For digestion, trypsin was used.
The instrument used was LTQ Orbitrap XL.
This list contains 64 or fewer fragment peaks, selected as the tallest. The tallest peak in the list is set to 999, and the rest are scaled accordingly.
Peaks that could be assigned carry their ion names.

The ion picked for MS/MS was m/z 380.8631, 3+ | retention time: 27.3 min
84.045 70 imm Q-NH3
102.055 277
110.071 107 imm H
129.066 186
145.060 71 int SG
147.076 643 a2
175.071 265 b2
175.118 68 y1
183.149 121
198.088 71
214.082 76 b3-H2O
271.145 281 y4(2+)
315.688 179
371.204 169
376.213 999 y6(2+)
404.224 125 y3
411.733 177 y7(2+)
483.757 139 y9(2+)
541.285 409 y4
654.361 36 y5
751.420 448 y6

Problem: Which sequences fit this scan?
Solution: SSGSAPIHQTR (99%)